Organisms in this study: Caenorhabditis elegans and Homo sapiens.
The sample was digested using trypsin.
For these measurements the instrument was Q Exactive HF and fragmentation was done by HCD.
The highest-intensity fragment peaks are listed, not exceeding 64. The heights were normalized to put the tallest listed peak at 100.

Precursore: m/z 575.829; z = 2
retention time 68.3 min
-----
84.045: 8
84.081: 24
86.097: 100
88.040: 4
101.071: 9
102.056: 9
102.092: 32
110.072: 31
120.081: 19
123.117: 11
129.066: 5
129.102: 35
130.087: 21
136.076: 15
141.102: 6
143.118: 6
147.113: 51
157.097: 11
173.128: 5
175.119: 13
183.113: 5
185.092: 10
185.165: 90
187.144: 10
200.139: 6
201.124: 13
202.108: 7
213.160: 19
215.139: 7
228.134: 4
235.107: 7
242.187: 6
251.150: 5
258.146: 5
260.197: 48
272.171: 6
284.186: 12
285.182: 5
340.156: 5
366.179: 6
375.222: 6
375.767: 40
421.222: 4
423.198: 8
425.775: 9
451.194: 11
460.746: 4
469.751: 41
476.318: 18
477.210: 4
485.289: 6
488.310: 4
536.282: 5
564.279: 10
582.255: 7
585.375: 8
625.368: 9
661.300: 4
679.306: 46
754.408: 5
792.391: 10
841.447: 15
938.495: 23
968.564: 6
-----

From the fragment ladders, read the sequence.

Taking the precursor at m/z 575.829 with its charge of 2+, we get a neutral mass of 1149.643 Da.

y series, reading in from the C-terminus, initial value water plus a proton (19.018):
y1 147.113: +128.095 = K
y2 260.197: +113.084 = L/I
y3 375.222: +115.025 = D
y4 488.310: +113.088 = L/I
y5 625.368: +137.058 = H
y6 754.408: +129.040 = E
y7 841.447: +87.039 = S
y8 938.495: +97.048 = P
From the last y ion to the whole peptide (MH+): 212.16 = possibly L/I + V

That gives [gap 212.16]PSEHLDLK; these steps do not settle the rest. L stands for leucine or isoleucine, which have the same mass.

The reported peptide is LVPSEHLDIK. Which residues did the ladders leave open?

Gap 212.16 -> LV (212.152)
Calculated mass 1149.639 Da; observed 1149.643 Da.

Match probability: 99%
Identified fragments: immonium E-H2O at 84.05 | immonium K-NH3 at 84.08 | immonium L/I at 86.10 | immonium D at 88.04 | immonium E at 102.06 | immonium H at 110.07 | y1-H2O+ at 129.10 | y1-NH3+ at 130.09 | y1+ at 147.11 | int. PS-CO at 157.10 | int. PS at 185.09 | a2+ at 185.17 | b2+ at 213.16 | y2-H2O+ at 242.19 | int. HL at 251.15 | y2+ at 260.20 | int. HLD at 366.18 | y3+ at 375.22 | y7++ at 421.22 | int. PSEH at 451.19 | y8-H2O++ at 460.75 | y8++ at 469.75 | y4+ at 488.31 | int. PSEHL at 564.28 | y5+ at 625.37 | int. PSEHLD at 679.31 | y6+ at 754.41 | y7+ at 841.45 | y8+ at 938.50